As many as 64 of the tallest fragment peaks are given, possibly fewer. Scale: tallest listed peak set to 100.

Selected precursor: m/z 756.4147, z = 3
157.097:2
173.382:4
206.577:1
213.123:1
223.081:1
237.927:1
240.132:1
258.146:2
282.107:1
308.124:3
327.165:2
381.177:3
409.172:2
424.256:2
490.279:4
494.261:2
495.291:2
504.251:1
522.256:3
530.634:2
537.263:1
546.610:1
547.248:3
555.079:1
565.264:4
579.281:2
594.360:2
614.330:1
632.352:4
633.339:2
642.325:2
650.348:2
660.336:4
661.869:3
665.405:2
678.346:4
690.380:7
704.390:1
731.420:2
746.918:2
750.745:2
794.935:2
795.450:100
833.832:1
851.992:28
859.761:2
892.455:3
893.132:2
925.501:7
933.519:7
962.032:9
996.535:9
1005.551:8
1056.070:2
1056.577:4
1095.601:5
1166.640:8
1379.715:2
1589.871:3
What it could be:
* GVTSGYLPLGGVAVAGHVAAPFAR (confident)
Formula: C104H163N29O28; Monoisotopic mass: 2266.2222 Da; Mass error: +0.0 ppm; Matched intensity: 83%; Cleavages seen: 16 of 23; Source protein: L-lysine--8-amino-7-oxononanoate transaminase (bioK2, A0A0D8FS89); Observed mass: 2266.222 Da; Order not shown by the fragments: G1-V2, G11-V12, G16-H17, P21-R24
Annotation:
157.097:2 [b2]
173.382:4 [unknown]
206.577:1 [unknown]
213.123:1 [unknown]
223.081:1 [unknown]
237.927:1 [unknown]
240.132:1 [b3-H2O]
258.146:2 [b3]
282.107:1 [unknown]
308.124:3 [internal SGY]
327.165:2 [b4-H2O]
381.177:3 [unknown]
409.172:2 [internal TSGY]
424.256:2 [internal PLGGV]
490.279:4 [y4]
494.261:2 [unknown]
495.291:2 [internal PLGGVA]
504.251:1 [unknown]
522.256:3 [unknown]
530.634:2 [unknown]
537.263:1 [a6]
546.610:1 [unknown]
547.248:3 [b6-H2O]
555.079:1 [unknown]
565.264:4 [b6]
579.281:2 [unknown]
594.360:2 [unknown]
614.330:1 [unknown]
632.352:4 [y6]
633.339:2 [unknown]
642.325:2 [unknown]
650.348:2 [a7]
660.336:4 [b7-H2O]
661.869:3 [y14 2+]
665.405:2 [unknown]
678.346:4 [b7]
690.380:7 [y15 2+]
704.390:1 [unknown]
731.420:2 [y7]
746.918:2 [y16 2+]
750.745:2 [precursor-NH3 3+]
794.935:2 [unknown]
795.450:100 [y17 2+]
833.832:1 [unknown]
851.992:28 [y18 2+]
859.761:2 [unknown]
892.455:3 [unknown]
893.132:2 [unknown]
925.501:7 [y9]
933.519:7 [y19 2+]
962.032:9 [y20 2+]
996.535:9 [y10]
1005.551:8 [y21 2+]
1056.070:2 [y22 2+]
1056.577:4 [y22 2+ iso1]
1095.601:5 [y11]
1166.640:8 [y12]
1379.715:2 [unknown]
1589.871:3 [unknown]

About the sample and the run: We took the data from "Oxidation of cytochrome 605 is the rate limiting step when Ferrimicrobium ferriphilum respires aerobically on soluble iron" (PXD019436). The sample material stems from Ferrimicrobium acidiphilum DSM 19497. Experimental condition: strain: DSM 19497; material: cells. Digestion protease: trypsin. Acquired on Orbitrap Fusion with HCD.